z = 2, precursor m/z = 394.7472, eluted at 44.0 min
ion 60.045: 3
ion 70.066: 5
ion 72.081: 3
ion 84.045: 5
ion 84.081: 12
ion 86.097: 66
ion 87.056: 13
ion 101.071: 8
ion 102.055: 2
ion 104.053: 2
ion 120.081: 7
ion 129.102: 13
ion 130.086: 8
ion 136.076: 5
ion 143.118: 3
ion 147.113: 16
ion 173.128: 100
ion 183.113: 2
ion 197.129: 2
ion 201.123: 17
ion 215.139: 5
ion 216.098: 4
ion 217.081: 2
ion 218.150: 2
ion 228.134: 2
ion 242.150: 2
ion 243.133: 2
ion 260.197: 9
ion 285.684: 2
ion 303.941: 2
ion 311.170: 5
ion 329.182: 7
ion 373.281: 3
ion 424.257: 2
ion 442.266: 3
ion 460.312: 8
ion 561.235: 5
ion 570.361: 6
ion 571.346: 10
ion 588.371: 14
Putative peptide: SLQSLLK [near certain]
Modified residues: none; Elemental formula: C35H65N9O11; Monoisotopic mass: 787.4804 Da; Precursor mass error: -0.6 ppm; Share of listed intensity explained: 83%; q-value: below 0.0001; Source protein: Myosin-7 (Myh7, Q91Z83); Protein positions: 1645-1651
Ions assigned:
m/z 60.045: a1
m/z 84.045: Imm-Q-NH3
m/z 84.081: Imm-K-NH3
m/z 86.097: Imm-L/I
m/z 101.071: Imm-Q
m/z 129.102: y1-H2O
m/z 130.086: y1-NH3
m/z 147.113: y1
m/z 173.128: a2
m/z 183.113: b2-H2O
m/z 201.123: b2
m/z 216.098: QS internal
m/z 242.150: LQ internal
m/z 260.197: y2
m/z 285.684: y5-H2O++
m/z 311.170: b3-H2O
m/z 329.182: b3
m/z 373.281: y3
m/z 442.266: LQSL internal
m/z 460.312: y4
m/z 570.361: y5-H2O
m/z 571.346: y5-NH3
m/z 588.371: y5

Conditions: Organism(s): Mus musculus. The proteins were cleaved with trypsin. Acquisition details: instrument Q Exactive HF, fragmentation HCD.